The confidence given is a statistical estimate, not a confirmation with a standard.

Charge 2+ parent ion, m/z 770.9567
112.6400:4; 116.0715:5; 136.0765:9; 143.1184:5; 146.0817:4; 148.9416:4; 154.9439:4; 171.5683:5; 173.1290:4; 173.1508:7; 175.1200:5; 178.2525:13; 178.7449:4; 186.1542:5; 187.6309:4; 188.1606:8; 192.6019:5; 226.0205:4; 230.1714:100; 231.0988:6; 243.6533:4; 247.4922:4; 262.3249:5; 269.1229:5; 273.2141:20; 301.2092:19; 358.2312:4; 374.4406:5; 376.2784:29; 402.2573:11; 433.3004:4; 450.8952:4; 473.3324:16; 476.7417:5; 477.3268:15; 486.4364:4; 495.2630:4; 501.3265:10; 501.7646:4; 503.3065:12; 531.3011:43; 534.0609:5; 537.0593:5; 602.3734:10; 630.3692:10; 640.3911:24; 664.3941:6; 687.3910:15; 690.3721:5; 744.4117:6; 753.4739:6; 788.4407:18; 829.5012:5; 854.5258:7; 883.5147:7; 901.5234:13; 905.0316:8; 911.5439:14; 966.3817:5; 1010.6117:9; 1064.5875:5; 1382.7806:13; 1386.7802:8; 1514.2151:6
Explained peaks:
376.28 y1 +K(+229.16)
477.33 y2 +T
640.39 y3 +Y
753.47 y4 +I
854.53 y5 +T
911.54 y6 +G
1010.61 y7 +V
301.21 b1 +(+229.16)-A
402.26 b2 +T
531.30 b3 +E
630.37 b4 +V
687.39 b5 +G
788.44 b6 +T
901.52 b7 +I
1064.59 b8 +Y
883.51 b7-H2O
273.21 a1
503.31 a3
602.37 a4
231.10 internal-TE
136.08 imm(Y)
230.17 cleaved tag
Rank 1: (+229.16)-ATEVGTIYTK(+229.16)
ID confidence: 99%
Calculated monoisotopic mass: 1539.8914 Da | Share of listed intensity explained: 63% | Organism: Desulfitobacterium hafniense

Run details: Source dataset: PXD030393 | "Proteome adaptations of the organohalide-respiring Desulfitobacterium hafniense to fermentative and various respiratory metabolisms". Source species: Desulfitobacterium hafniense DCB-2. Sample conditions: strain: DCB-2; material: cells; extract: OFF-Gel peptide fraction; fraction: 07. Protease used: trypsin. Spectra were recorded on Orbitrap Fusion Lumos using HCD fragmentation.